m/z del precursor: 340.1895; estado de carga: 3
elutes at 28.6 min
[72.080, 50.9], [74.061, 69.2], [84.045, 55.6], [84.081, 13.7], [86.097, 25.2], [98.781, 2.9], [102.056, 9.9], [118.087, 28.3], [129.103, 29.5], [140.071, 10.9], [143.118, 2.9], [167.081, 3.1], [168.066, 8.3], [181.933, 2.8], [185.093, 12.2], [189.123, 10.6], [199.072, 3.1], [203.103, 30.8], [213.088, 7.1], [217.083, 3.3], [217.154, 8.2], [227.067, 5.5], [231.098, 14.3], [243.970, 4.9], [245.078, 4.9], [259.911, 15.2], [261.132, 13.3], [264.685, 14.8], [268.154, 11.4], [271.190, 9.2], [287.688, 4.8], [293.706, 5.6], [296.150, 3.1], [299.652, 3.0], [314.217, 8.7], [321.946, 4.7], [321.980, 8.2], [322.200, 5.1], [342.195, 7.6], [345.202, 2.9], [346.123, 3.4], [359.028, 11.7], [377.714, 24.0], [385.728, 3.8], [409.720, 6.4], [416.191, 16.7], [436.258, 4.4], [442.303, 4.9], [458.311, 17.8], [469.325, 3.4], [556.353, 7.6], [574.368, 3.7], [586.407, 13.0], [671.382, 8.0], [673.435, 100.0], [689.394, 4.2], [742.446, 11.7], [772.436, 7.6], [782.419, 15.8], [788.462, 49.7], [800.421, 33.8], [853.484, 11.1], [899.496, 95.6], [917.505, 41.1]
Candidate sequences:
1. TEDSKRIAV, probability 0.99
Modified residues: none; Theoretical neutral mass: 1017.5455 Da; Explained intensity: 64%; Bonds covered: 7 of 8; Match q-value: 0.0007; Order not fixed by the main ion series: R6-I7
Identified fragments:
[72.080, 50.9] [V immonium], [74.061, 69.2] [a(1)], [84.045, 55.6] [E-H2O immonium], [84.081, 13.7] [K-NH3 immonium], [86.097, 25.2] [L/I immonium], [98.781, 2.9] [n/a], [102.056, 9.9] [E immonium], [118.087, 28.3] [y(1)], [129.103, 29.5] [n/a], [140.071, 10.9] [n/a], [143.118, 2.9] [n/a], [167.081, 3.1] [n/a], [168.066, 8.3] [n/a], [181.933, 2.8] [n/a], [185.093, 12.2] [n/a], [189.123, 10.6] [y(2)], [199.072, 3.1] [n/a], [203.103, 30.8] [a(2)], [213.088, 7.1] [b(2)-H2O], [217.083, 3.3] [ED-CO internal], [217.154, 8.2] [n/a], [227.067, 5.5] [ED-H2O internal], [231.098, 14.3] [b(2)], [243.970, 4.9] [n/a], [245.078, 4.9] [ED internal], [259.911, 15.2] [n/a], [261.132, 13.3] [n/a], [264.685, 14.8] [n/a], [268.154, 11.4] [n/a], [271.190, 9.2] [n/a], [287.688, 4.8] [n/a], [293.706, 5.6] [y(5)²⁺], [296.150, 3.1] [n/a], [299.652, 3.0] [n/a], [314.217, 8.7] [n/a], [321.946, 4.7] [n/a], [321.980, 8.2] [n/a], [322.200, 5.1] [n/a], [342.195, 7.6] [n/a], [345.202, 2.9] [n/a], [346.123, 3.4] [b(3)], [359.028, 11.7] [n/a], [377.714, 24.0] [n/a], [385.728, 3.8] [y(7)-H2O²⁺], [409.720, 6.4] [n/a], [416.191, 16.7] [n/a], [436.258, 4.4] [n/a], [442.303, 4.9] [n/a], [458.311, 17.8] [y(4)], [469.325, 3.4] [KRIA internal], [556.353, 7.6] [n/a], [574.368, 3.7] [n/a], [586.407, 13.0] [y(5)], [671.382, 8.0] [n/a], [673.435, 100.0] [y(6)], [689.394, 4.2] [n/a], [742.446, 11.7] [n/a], [772.436, 7.6] [n/a], [782.419, 15.8] [n/a], [788.462, 49.7] [y(7)], [800.421, 33.8] [n/a], [853.484, 11.1] [n/a], [899.496, 95.6] [y(8)-H2O], [917.505, 41.1] [y(8)]

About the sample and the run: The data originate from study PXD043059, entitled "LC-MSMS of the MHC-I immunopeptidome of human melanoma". Sample organism: Homo sapiens. Recorded for this sample: extract: MHC class I immunoprecipitated peptides. Protease: none. The mass spectrometer used for acquisition was orbitrap.